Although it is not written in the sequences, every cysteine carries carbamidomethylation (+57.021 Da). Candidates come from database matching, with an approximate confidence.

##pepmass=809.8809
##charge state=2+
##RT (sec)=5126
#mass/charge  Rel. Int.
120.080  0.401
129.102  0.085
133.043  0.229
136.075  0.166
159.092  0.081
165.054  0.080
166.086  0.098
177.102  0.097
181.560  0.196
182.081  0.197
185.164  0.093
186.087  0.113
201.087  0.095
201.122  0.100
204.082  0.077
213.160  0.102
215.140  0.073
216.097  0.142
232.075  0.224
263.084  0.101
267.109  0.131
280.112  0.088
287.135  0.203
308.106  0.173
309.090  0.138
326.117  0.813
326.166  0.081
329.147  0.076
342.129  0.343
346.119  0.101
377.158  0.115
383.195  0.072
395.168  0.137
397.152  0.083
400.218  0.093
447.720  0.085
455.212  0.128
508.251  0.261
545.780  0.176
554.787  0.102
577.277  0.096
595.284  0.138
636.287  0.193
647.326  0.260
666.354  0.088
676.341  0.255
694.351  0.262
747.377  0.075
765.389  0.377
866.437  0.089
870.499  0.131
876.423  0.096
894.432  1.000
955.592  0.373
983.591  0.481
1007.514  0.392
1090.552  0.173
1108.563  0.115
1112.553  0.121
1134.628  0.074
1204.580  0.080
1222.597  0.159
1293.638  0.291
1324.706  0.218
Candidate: HEQLSVAEITNACF
How sure: high, 99%
Formula: C69H107N19O24S
Explained intensity: 68%
Backbone bonds with an ion: 12 of 13
Neutral mass: 1617.747 Da
Order not shown by the fragments: H1-E2
Peak identities: {"b8": 894.432, "y2": 326.117, "imm F": 120.080, "b9": 1007.514, "b7": 765.389, "b12": 1293.638, "b6": 694.351, "b4": 508.251, "b12^2": 647.326, "b6-H2O": 676.341, "imm C(cam)": 133.043, "internal AC": 232.075, "internal TNA": 287.135, "b10-H2O^2": 545.780, "y2-H2O": 308.106, "b10-H2O": 1090.552, "b11": 1222.597, "internal TN": 216.097, "b5": 595.284, "b3": 395.168, "b2": 267.109, "b10": 1108.563, "b3-H2O": 377.158, "internal NA": 186.087, "b10^2": 554.787, "internal NAC": 346.119, "internal LS": 201.122, "y1": 166.086, "b8-H2O": 876.423, "b5-H2O": 577.277, "internal AE": 201.087, "internal ITNA": 400.218, "a8": 866.437, "a6": 666.354, "b8^2": 447.720, "y3": 397.152, "internal AC-CO": 204.082, "b7-H2O": 747.377, "internal IT": 215.140, "b7^2": 383.195}

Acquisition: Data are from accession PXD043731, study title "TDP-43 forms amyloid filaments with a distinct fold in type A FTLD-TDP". Sample: Homo sapiens. Digestion: chymotrypsin. Mass spectrometer: Orbitrap Eclipse. Fragmentation method: HCD.